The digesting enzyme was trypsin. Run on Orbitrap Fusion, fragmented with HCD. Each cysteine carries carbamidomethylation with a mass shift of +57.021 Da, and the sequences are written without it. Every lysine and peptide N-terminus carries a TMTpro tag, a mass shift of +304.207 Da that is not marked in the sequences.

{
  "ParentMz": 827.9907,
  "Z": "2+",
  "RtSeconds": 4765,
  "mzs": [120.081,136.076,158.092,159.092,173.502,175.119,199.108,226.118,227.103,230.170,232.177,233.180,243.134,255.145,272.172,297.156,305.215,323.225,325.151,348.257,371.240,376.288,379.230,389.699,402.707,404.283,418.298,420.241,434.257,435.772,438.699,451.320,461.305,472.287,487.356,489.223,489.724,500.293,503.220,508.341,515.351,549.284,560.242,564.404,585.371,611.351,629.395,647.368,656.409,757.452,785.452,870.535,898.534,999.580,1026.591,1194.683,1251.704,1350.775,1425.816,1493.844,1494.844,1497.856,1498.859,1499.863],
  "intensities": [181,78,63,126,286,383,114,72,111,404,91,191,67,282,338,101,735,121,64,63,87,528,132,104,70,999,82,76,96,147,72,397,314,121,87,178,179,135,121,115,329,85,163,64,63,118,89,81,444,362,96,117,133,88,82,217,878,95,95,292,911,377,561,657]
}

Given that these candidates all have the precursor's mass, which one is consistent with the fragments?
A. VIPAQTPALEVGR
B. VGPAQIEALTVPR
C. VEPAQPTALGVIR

The peptide is VGPAQIEALTVPR (B). Matched b and y ion counts: 3 for A, 17 for B and 3 for C.

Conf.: near certain, 99%
Peak annotations: 158.092 y1-NH3 | 175.119 y1 | 226.118 internal-GPA | 255.145 y2-NH3 | 272.172 y2 | 297.156 internal-PAQ | 305.215 intact tag | 371.240 y3 | 376.288 a1 | 404.283 b1 | 461.305 b2 | 472.287 y4 | 585.371 y5 | 629.395 b4 | 656.409 y6 | 757.452 b5 | 785.452 y7 | 870.535 b6 | 898.534 y8 | 999.580 b7 | 1026.591 y9 | 1194.683 y11 | 1251.704 y12